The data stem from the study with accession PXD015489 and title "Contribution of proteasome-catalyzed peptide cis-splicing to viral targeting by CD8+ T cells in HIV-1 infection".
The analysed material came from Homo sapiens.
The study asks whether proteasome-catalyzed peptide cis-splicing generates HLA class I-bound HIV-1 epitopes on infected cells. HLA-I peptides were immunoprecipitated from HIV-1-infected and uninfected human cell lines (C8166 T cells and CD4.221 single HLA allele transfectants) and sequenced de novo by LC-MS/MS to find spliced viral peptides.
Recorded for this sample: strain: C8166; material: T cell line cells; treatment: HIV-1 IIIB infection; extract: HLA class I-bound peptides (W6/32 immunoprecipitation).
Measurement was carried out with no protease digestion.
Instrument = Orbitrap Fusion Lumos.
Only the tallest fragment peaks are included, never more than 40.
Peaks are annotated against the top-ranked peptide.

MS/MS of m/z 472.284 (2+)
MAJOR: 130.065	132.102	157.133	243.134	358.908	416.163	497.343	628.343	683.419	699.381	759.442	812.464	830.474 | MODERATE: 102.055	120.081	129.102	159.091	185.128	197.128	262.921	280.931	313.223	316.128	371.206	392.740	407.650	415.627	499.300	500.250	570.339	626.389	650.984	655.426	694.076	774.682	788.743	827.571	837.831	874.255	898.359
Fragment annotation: 102.055 immonium E; 132.102 y1; 157.133 a2; 159.091 immonium W; 185.128 b2; 243.134 y2-H2O; 313.223 b3; 316.128 int. WE; 371.206 int. LAW; 497.343 b5; 499.300 int. KLAW; 500.250 y4-H2O; 655.426 a6; 683.419 b6; 759.442 y6; 812.464 b7; 830.474 y7
Peptide call: LAKLAWEL
How sure: 0.99
Calculated mass: 942.5539 Da
Matched intensity: 58%
Cleavages seen: 6 of 7
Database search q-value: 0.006
From protein: MHC class II transactivator (CIITA, P33076)
Location: 660-667
Observed mass: 942.553 Da
Residues whose order the peaks leave open: L4-A5